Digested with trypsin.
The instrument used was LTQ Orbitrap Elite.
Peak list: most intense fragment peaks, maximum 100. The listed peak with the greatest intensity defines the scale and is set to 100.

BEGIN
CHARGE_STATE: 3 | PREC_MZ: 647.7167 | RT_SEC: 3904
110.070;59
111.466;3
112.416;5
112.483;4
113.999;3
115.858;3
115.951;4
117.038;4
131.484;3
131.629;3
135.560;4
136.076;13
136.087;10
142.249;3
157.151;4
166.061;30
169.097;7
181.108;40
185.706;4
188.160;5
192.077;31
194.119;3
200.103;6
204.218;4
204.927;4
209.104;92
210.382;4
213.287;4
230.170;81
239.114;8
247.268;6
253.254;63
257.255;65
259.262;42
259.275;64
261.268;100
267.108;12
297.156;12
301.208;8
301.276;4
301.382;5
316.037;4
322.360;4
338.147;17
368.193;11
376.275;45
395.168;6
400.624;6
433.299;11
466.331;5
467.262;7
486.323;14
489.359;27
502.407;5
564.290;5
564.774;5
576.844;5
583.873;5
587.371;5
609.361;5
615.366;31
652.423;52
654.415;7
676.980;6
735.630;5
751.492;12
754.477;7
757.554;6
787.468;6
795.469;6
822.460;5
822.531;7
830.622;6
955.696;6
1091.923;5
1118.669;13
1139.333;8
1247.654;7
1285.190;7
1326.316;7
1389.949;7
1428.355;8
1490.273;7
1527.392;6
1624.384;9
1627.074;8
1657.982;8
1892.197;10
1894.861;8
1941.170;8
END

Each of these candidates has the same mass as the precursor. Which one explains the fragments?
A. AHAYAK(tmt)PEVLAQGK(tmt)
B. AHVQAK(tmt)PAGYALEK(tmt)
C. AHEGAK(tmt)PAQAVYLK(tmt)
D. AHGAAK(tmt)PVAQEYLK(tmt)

Choose C, AHEGAK(tmt)PAQAVYLK(tmt). Matched b and y ions per candidate: 3 for A, 2 for B, 9 for C and 4 for D.

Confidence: very strong, 99%
Marked peaks: 110.070 -> imm(H), 136.076 -> imm(Y), 181.108 -> a2, 209.104 -> b2, 230.170 -> intact tag, 297.156 -> int PAQ, 338.147 -> b3, 368.193 -> int PAQA, 376.275 -> y1, 395.168 -> b4, 467.262 -> int PAQAV, 486.323 -> int GAK(tmt), 489.359 -> y2, 615.366 -> int EGAK(tmt), 652.423 -> y3, 654.415 -> int K(tmt)PAQ, 751.492 -> y4, 822.531 -> y5, 1118.669 -> y8